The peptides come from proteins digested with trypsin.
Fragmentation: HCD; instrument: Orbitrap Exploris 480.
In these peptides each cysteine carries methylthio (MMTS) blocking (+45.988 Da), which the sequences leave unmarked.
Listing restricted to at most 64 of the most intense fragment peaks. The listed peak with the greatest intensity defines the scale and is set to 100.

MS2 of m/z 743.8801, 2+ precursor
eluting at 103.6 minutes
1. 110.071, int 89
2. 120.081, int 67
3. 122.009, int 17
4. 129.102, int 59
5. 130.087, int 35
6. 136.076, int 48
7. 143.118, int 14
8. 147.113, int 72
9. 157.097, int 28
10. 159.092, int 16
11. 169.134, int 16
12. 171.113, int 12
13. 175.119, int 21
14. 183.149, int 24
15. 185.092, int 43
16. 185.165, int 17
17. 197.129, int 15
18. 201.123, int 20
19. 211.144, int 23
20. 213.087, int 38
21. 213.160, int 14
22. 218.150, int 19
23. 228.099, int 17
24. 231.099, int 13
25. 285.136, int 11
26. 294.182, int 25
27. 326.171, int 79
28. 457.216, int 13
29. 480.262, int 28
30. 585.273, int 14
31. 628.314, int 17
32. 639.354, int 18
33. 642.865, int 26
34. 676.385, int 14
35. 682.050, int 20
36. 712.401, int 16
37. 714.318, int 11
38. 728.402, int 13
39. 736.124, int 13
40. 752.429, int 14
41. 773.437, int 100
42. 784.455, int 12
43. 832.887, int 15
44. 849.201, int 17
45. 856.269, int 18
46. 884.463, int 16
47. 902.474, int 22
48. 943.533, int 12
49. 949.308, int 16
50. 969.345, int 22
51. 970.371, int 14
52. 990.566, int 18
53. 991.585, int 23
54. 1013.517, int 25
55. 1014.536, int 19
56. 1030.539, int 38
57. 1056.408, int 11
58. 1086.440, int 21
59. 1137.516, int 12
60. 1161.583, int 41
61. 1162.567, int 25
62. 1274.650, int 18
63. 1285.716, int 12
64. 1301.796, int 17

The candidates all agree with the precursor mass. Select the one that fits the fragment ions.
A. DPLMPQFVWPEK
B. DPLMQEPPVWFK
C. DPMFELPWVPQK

B, that is, DPLMQEPPVWFK.

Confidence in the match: 0.99
Labelled peaks:
mz,ion
773.437,y6
326.171,b3
147.113,y1
120.081,immonium F
129.102,y1-H2O
185.092,a2
1161.583,y9
1030.539,y8
213.087,b2
130.087,y1-NH3
480.262,y3
1013.517,y8-NH3
294.182,y2
183.149,internal-PL-CO
211.144,internal-PL
902.474,y7
1274.650,y10
159.092,immonium W
169.134,internal-PV-CO
884.463,y7-H2O
197.129,internal-PV
676.385,y5
585.273,b5
457.216,b4
714.318,b6